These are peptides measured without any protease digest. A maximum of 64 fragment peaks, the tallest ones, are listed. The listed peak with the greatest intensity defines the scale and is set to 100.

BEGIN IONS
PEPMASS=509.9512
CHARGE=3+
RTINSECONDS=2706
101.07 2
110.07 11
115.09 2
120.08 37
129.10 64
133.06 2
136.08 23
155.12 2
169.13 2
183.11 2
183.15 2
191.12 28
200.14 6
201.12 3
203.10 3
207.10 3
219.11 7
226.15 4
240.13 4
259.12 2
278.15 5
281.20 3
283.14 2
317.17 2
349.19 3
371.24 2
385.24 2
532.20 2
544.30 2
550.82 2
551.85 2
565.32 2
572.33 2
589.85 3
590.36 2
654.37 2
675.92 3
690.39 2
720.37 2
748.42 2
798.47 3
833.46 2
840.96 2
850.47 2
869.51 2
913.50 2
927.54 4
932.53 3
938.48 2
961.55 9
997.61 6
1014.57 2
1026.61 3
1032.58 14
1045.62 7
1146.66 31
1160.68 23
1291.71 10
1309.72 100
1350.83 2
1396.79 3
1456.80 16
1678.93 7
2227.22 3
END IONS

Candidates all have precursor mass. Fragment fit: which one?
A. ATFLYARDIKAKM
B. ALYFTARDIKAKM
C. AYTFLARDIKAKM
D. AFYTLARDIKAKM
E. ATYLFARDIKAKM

D, AFYTLARDIKAKM. For the b and y ions, the match counts are 6 for A, 6 for B, 7 for C, 9 for D and 6 for E.

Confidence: near certain
Peak identities:
m/z 278.15: y2 +KM
m/z 349.19: y3 +A
m/z 932.53: y8
m/z 1045.62: y9 +L
m/z 1146.66: y10 +T
m/z 1309.72: y11 +Y
m/z 1456.80: y12 +F
m/z 219.11: b2 +AF
m/z 938.48: b8
m/z 565.32: y10-NH3^2+
m/z 1291.71: y11-H2O
m/z 191.12: a2
m/z 200.14: internal-KA
m/z 120.08: imm F
m/z 136.08: imm Y